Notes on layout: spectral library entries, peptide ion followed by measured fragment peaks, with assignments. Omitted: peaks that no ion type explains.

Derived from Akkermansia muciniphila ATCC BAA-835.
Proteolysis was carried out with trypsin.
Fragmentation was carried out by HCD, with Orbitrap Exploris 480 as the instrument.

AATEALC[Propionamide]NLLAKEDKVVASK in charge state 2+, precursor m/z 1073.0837
[129.102,9][y1-H2O] [234.145,11][y2] [305.182,30][y3] [355.161,10][b4-H2O] [373.171,11][b4]
[404.250,31][y4] [426.198,14][b5-H2O] [444.209,24][b5] [503.315,15][y5] [539.282,11][b6-H2O]
[557.293,14][b6] [631.414,14][y6] [746.440,8][y7] [794.940,8][y14 2+] [851.481,8][y15 2+]
[875.482,12][y8] [920.997,8][b17 2+] [956.520,8][b18 2+] [958.467,19][b9] [1002.046,8][y18 2+]
[1002.547,11][y18 2+ M+1] [1003.577,15][y9] [1064.081,45][precursor-H2O 2+] [1064.568,100][precursor-NH3 2+] [1187.699,20][y11]
[1300.782,8][y12] [1414.828,12][y13] [1588.873,14][y14] [1589.878,15][y14 M+1]
Assignment confidence: 0.90

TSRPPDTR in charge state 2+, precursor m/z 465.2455
[112.087,3][imm R-NH3] [158.093,2][y1-NH3] [161.092,2][a2] [175.119,6][y1] [189.086,2][b2]
[254.161,1][int(RP)] [259.140,3][y2-NH3] [276.166,100][y2] [293.152,4][y5 2+] [310.140,4][int(PPD)]
[317.195,2][a3] [328.160,1][b3-NH3] [345.188,14][b3] [456.237,4][precursor-H2O 2+] [456.733,3][precursor-NH3 2+]
[488.246,2][y4] [568.277,1][y5-NH3] [585.298,18][y5] [636.307,2][b6-H2O] [654.320,93][b6]
[724.373,2][y6-NH3] [755.366,2][b7] [811.406,2][y7-NH3]
Assignment confidence: 0.99

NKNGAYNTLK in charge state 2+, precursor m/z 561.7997
[129.102,75][y1-H2O] [130.086,13][y1-NH3] [147.113,27][y1] [225.134,7][b2-H2O] [226.118,29][b2-NH3]
[243.144,19][b2] [260.197,7][y2] [340.161,7][b3-NH3] [357.188,11][b3] [361.244,7][y3]
[475.288,10][y4] [496.264,6][y9-NH3 2+] [504.777,17][y9 2+] [552.797,8][precursor-H2O 2+] [553.286,26][precursor-NH3 2+]
[638.351,13][y5] [709.387,7][y6] [766.409,54][y7] [862.441,6][y8-H2O] [863.421,19][y8-NH3]
[880.452,100][y8]
Assignment confidence: 0.99